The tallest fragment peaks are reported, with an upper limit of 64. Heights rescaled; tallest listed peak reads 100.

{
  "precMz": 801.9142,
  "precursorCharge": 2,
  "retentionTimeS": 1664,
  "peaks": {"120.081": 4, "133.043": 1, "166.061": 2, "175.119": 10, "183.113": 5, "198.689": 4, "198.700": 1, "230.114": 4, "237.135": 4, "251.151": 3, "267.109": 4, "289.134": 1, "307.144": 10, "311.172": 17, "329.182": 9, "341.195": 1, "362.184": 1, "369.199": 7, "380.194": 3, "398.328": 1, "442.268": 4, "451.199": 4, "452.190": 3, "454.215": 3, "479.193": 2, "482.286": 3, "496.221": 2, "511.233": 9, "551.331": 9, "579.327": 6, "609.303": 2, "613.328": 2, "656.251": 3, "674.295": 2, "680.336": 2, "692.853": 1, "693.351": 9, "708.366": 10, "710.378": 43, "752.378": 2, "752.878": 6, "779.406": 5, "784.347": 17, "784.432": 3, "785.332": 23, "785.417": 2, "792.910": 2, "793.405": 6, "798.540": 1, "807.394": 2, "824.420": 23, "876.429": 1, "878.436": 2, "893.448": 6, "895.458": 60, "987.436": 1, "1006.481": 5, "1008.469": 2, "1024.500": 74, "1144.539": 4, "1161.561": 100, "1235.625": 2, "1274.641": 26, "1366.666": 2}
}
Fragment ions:
y1: 175.119
b2-H2O: 183.113
internal TQ: 230.114
internal LH: 251.151
internal HE: 267.109
b3-H2O: 311.172
b3: 329.182
internal LHE-H2O: 362.184
y3: 369.199
internal LHE: 380.194
b4: 442.268
internal HEAN: 452.190
y4: 482.286
a5: 551.331
b5: 579.327
b11-NH3++: 609.303
y5: 613.328
y12-H2O++: 692.853
y6-NH3: 693.351
b6: 708.366
y6: 710.378
y13++: 752.378
b7: 779.406
precursor-H2O++: 792.910
precursor-NH3++: 793.405
y7-NH3: 807.394
y7: 824.420
b8-NH3: 876.429
y8-NH3: 878.436
b8: 893.448
y8: 895.458
y9-H2O: 1006.481
y9: 1024.500
y10-NH3: 1144.539
y10: 1161.561
y11: 1274.641
Peptide call: VTQLHEANPMLGHR 99%
Modified residues: none; Elemental formula: C68H111N23O20S; Intensity explained: 80%; Bonds covered: 11 of 13

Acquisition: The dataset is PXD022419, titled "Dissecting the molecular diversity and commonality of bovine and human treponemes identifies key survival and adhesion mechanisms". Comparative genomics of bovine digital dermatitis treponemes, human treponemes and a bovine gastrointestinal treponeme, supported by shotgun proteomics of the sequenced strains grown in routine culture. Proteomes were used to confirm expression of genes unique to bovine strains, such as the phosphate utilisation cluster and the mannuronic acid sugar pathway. Sample details: organism: Treponema phagedenis; material: cell pellet. Digested with trypsin. Measured on Q Exactive.